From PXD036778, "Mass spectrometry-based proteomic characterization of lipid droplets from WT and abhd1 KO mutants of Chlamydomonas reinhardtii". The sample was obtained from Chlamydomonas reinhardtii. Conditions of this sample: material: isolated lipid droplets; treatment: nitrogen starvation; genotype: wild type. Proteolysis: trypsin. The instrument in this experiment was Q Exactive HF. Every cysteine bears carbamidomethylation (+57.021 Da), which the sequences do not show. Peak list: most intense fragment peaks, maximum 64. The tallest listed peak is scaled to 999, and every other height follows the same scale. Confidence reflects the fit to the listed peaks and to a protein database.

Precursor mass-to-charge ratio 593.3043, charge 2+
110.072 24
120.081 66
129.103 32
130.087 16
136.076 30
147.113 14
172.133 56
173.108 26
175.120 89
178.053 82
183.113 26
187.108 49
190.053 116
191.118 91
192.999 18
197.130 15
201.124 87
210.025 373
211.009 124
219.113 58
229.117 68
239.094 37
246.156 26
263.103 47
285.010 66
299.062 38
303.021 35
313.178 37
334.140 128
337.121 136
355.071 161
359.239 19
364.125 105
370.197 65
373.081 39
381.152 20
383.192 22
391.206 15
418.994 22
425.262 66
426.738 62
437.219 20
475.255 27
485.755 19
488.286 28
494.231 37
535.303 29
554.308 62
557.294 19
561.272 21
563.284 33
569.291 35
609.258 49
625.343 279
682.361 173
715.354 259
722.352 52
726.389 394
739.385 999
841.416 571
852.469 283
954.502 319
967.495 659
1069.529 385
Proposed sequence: AFDLGGHEIAR [0.99]
Modified residues: none | Elemental formula: C52H80N16O16 | Monoisotopic mass: 1184.5938 Da | Mass error: +0.2 ppm | Matched intensity: 44% | Backbone bonds with an ion: 9 of 10 | Source protein: Uncharacterized protein (CHLRE_11g468300v5, A8JC30) | Protein positions: 68-78 | Organism: Chlamydomonas reinhardtii | Observed mass: 1184.594 Da
Annotated peaks:
- y1, 175.120
- y2, 246.156
- y3, 359.239
- y4, 488.286
- y5, 625.343
- y5++, 313.178
- y6, 682.361
- y7, 739.385
- y7++, 370.197
- y8, 852.469
- y8++, 426.738
- y9, 967.495
- b2, 219.113
- b3, 334.140
- b6, 561.272
- y7-NH3, 722.352
- a2, 191.118
- internal FD, 263.103
- internal GGHE, 381.152
- H immonium, 110.072
- F immonium, 120.081
Likely co-fragmented peptide: IDLDTAEHLR/2 at m/z 591.81, with b2 229.117, y3 425.262, y4 554.308, y6 726.389, y7 841.416, y8 954.502, y9 1069.529